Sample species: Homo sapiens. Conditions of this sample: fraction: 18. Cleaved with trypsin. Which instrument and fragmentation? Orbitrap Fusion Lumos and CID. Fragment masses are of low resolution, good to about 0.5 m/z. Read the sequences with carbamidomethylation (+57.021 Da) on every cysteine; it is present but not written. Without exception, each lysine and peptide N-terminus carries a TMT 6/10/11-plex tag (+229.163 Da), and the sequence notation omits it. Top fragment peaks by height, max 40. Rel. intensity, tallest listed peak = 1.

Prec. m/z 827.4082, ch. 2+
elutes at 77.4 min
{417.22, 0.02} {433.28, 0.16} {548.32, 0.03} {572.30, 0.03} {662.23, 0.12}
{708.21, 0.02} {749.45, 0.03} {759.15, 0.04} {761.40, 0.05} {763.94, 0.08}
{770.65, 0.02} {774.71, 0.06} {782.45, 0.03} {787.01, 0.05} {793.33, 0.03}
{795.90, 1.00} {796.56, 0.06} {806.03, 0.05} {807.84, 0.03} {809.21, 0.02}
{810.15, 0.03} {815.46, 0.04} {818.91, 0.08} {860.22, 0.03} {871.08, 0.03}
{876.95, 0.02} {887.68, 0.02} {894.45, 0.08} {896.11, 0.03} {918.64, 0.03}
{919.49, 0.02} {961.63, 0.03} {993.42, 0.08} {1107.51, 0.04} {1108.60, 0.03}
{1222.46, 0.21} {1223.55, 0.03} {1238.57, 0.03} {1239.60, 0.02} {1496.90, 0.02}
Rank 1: DAMDVWCNGK
Conf.: 90%
Close rivals: n/a
Mods: only the fixed ones
Molecular formula: C65[13C]8H114N16[15N]2O21S2
Theoretical neutral mass: 1652.8056 Da
Mass error: -2.3 ppm
Bonds covered: 4 of 9
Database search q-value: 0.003
Protein: Fas apoptotic inhibitory molecule 1 (FAIM, Q9NVQ4)
Protein positions: 116-125
Taxon: Homo sapiens
Annotation: 433.28 = y2, 1238.57 = y8, 662.23 = b4, 761.40 = b5, 1239.60 = y8 13C